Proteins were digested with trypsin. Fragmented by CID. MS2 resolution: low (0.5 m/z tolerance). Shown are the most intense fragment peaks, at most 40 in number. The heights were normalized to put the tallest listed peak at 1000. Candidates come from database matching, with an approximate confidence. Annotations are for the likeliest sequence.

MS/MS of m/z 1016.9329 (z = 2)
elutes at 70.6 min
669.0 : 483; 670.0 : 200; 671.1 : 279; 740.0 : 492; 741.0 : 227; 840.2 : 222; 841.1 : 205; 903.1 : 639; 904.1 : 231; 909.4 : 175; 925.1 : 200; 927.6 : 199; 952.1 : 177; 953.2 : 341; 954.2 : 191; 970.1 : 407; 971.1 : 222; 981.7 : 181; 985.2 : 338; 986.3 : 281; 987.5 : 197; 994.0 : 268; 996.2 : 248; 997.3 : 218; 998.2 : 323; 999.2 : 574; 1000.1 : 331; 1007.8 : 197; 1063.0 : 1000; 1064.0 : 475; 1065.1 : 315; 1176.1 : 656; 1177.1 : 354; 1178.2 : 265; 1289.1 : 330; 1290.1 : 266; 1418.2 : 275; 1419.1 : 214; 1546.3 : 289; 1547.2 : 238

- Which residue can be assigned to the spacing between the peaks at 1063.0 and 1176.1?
  The step is 113.1; leucine or isoleucine (L/I) has residue mass 113.1 and matches it.

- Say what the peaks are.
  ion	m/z
y8+	1063.0
y9+	1176.1
y7+	903.1
y6+	740.0
y5+	669.0
y8+ isotope	1064.0
b8+	970.1
y9+ isotope	1177.1
y10+	1289.1
y12+	1546.3
y11+	1418.2
y10+ isotope	1290.1
y12+ isotope	1547.2
y7+ isotope	904.1
y6+ isotope	741.0
b7-NH3+	840.2
b8+ isotope	971.1
y11+ isotope	1419.1
y5+ isotope	670.0
precursor-H2O++	1007.8
b8-H2O+	952.1

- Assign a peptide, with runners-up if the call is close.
  WSNVQELLC[+57.0215]YAC[+57.0215]DSC[+57.0215]K (prob. 99%)

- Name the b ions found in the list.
  b8.

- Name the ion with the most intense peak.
  The signal at m/z 1063.0 corresponds to y8+, namely the last 8 residues (CYACDSCK), charge 1+.

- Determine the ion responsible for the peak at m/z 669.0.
  It is y5+ at m/z 669.0: the last 5 residues (CDSCK), charge 1+.